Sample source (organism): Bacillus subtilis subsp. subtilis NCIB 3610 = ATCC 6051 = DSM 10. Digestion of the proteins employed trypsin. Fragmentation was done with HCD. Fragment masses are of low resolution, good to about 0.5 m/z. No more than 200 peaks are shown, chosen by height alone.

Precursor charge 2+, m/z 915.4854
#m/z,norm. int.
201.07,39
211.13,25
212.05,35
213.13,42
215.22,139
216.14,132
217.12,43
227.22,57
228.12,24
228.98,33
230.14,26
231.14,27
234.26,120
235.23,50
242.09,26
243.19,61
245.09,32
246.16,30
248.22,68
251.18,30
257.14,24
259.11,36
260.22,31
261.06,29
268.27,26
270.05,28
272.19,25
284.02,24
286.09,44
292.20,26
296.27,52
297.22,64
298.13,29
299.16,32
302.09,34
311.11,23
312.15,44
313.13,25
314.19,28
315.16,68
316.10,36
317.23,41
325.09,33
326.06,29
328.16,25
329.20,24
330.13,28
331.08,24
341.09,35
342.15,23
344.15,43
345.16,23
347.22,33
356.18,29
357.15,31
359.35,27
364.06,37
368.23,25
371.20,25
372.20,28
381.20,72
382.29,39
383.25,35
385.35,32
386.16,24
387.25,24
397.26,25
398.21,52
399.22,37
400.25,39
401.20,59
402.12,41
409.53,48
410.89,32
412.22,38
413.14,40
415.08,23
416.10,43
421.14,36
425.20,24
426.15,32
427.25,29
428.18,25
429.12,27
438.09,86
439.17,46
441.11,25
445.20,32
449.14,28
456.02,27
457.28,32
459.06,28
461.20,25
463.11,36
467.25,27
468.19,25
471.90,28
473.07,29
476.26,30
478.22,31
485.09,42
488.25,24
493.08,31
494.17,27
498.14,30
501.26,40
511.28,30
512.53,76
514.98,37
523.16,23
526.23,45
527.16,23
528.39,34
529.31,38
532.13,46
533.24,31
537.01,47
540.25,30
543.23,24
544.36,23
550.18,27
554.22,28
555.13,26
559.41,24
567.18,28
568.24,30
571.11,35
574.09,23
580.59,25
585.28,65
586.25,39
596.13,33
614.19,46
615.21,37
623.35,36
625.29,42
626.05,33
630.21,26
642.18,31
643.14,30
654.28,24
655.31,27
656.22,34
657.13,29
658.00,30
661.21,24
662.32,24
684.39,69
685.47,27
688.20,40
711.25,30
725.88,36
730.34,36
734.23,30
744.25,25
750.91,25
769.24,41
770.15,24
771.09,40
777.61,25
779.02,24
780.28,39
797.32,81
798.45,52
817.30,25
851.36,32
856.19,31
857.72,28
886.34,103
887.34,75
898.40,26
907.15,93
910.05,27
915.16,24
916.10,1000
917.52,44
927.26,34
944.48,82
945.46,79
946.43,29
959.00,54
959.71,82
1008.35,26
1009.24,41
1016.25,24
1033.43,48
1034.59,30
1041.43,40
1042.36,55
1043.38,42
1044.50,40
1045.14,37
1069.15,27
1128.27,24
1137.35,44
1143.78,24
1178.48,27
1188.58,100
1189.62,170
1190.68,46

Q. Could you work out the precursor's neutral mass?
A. Neutral mass = 2 × (m/z − 1.00728) = 1828.956 Da.

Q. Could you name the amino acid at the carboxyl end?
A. Lysine (K)

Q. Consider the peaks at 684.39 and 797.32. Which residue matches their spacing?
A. Between the peaks lies a gap of 112.93, matching leucine or isoleucine (L/I), for which the residue mass is 113.08.

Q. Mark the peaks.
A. 234.26 y(2), 381.20 y(3), 438.09 y(4), 585.28 y(5), 886.34 y(8), 1033.43 y(9), 286.09 b(2), 401.20 b(3), 684.39 b(6), 797.32 b(7), 944.48 b(8), 441.11 b(4)-NH3, 554.22 b(5)-NH3, 543.23 a(5), 685.47 b(6) M+1, 798.45 b(7) M+1, 887.34 y(8) M+1, 1034.59 y(9) M+1

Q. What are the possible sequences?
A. ERDGLIIFPGFFGFSK (almost certain)

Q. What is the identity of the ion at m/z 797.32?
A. For m/z 797.32, the assignment is b(7): the first 7 residues (ERDGLII), charge 1+.

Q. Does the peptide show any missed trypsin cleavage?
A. n = 1; after R2.